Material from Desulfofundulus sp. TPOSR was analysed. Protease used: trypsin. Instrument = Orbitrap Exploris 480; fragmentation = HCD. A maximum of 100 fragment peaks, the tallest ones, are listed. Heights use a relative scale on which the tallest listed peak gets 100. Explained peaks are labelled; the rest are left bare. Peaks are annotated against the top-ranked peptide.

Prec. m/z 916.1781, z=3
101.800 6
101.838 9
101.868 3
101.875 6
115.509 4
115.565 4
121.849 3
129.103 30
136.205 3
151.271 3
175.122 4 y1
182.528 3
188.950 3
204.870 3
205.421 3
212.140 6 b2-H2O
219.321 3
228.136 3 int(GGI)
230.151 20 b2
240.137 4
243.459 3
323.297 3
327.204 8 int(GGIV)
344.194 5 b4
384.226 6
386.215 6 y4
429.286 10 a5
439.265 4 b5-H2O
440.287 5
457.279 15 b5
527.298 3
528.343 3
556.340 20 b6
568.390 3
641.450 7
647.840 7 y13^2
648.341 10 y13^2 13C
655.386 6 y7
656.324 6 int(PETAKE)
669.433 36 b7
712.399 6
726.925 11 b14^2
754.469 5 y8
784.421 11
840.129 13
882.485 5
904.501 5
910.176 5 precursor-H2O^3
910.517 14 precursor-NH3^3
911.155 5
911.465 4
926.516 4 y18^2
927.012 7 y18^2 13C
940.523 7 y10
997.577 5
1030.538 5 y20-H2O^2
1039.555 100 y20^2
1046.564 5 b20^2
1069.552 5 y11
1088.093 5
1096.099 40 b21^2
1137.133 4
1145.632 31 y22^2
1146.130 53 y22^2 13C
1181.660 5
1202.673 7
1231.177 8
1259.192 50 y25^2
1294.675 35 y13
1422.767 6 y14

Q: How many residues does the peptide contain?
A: It contains 27 residues.

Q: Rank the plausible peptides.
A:
* TKGGIVLPETAKEKPQEGEVVAVGPGR | 99%